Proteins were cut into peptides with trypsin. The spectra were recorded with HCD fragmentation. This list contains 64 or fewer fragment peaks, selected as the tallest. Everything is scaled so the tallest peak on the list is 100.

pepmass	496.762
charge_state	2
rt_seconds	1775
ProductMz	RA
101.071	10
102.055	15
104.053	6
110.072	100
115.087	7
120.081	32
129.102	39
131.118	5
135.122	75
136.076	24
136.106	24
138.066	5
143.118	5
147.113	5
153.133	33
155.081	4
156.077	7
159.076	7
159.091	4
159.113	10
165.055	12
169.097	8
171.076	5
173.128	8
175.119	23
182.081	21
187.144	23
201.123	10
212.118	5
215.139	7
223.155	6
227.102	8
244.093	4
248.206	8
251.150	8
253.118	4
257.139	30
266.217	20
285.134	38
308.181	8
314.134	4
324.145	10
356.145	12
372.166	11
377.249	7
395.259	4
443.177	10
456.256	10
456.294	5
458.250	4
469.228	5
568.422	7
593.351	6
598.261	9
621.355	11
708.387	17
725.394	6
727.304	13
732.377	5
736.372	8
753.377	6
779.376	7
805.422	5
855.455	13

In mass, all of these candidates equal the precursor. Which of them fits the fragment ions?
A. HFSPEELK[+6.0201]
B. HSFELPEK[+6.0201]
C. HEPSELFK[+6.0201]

Option: A; peptide: HFSPEELK[+6.0201]. The counts of b and y ions that match are 10 for A, 4 for B and 2 for C.

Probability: 0.99
What each peak is: 102.055 imm. E, 110.072 imm. H, 120.081 imm. F, 135.122 y1-H2O, 136.106 y1-NH3, 153.133 y1, 227.102 internal-PE, 248.206 y2-H2O, 257.139 a2, 266.217 y2, 285.134 b2, 314.134 internal-SPE, 356.145 internal-PEE, 372.166 b3, 377.249 y3-H2O, 395.259 y3, 443.177 internal-SPEE, 469.228 internal-PEEL, 598.261 b5, 621.355 y5, 708.387 y6, 727.304 b6, 855.455 y7